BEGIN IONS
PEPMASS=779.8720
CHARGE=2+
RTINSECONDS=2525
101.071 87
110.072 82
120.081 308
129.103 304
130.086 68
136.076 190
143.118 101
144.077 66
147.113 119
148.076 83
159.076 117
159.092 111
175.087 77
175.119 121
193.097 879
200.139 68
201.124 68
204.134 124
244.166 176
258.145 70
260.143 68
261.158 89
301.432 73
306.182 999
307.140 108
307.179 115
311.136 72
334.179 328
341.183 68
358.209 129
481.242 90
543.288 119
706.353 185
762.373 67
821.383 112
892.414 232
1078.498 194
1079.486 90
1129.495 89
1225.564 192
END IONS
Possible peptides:
1) [Carbamidomethyl]-YLFWADYGQNPK [70%]
Measured neutral mass: 1557.729 Da
Identified fragments: a2 at 306.182, a1 at 193.097, b2 at 334.179, imm(F) at 120.081, y1-18 at 129.103, y8 at 892.414, y9 at 1078.498, y10 at 1225.564, imm(Y) at 136.076, y6 at 706.353, y2 at 244.166, y3 at 358.209, y5 at 543.288, y1 at 147.113, y7 at 821.383, imm(W) at 159.092, b3 at 481.242, int. LF at 261.158, imm(Q) at 101.071, y1-17 at 130.086, y3-17 at 341.183

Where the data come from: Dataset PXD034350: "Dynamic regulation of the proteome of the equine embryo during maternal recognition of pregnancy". The sample was sourced from Equus caballus. The sample: material: embryo (conceptus). Cleavage enzyme: trypsin. MS instrument: Q Exactive HF | fragmentation: HCD.